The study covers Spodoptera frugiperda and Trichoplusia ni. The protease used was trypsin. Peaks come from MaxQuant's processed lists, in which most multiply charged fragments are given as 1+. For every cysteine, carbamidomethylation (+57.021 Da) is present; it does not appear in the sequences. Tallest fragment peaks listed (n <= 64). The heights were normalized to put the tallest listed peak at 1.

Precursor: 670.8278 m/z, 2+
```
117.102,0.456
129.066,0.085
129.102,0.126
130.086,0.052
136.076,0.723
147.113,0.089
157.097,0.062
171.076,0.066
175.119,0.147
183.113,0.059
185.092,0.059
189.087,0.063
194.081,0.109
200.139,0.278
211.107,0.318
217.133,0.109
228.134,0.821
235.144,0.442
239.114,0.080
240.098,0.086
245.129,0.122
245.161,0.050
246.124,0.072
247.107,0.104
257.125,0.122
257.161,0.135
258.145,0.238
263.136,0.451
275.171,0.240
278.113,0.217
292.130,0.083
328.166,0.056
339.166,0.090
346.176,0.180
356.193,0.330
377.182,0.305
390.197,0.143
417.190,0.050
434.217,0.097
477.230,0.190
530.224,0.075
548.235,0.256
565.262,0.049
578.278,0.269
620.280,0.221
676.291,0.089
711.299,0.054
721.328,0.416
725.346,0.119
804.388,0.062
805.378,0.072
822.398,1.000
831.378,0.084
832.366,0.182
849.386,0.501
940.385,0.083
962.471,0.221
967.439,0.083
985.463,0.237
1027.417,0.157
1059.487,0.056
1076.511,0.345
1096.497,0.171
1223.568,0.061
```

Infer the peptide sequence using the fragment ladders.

With m/z 670.8278 and charge 2+, the precursor has a neutral mass of 1339.641 Da.

In the y series, reading runs from the C-terminus and begins at water plus a proton (19.018):
y1 147.113: +128.095 = K
y2 275.171: +128.058 = Q
y3 390.197: +115.026 = D
y4 477.230: +87.033 = S
y5 578.278: +101.048 = T
y6 725.346: +147.068 = F
y7 822.398: +97.052 = P
y8 985.463: +163.065 = Y
Remainder from the last y ion to MH+: 355.19 = residues not identified by this step

Start at 1.007 (a proton) and follow the b series from the N-terminus:
b2 228.134: +227.127 = a gap that may be A + R, or L/I + N, or Q + V (this step gives no order)
b3 356.193: +128.059 = Q

Together the steps give (227.127 Da)QYPFTSDQK, with each open stretch written as its mass.

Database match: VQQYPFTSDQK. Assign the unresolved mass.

VQ accounts for the 227.127 gap (calc. 227.127).
Calculated mass 1339.641 Da; observed 1339.641 Da.

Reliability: 99%
Peak labels:
y1-H2O 129.102
y1-NH3 130.086
Imm-Y 136.076
y1 147.113
int TS-H2O 171.076
int TS 189.087
a2 200.139
b2-NH3 211.107
int PF-CO 217.133
b2 228.134
int PF 245.129
int QQ 257.125
y2-H2O 257.161
y2-NH3 258.145
y2 275.171
int QY 292.130
int PFT-H2O 328.166
b3-NH3 339.166
int PFT 346.176
b3 356.193
y3 390.197
y4 477.230
int PFTSD 548.235
y5 578.278
int PFTSDQ 676.291
y6 725.346
y7-H2O 804.388
y7-NH3 805.378
y7 822.398
y8 985.463
y9-NH3 1096.497
y10-H2O 1223.568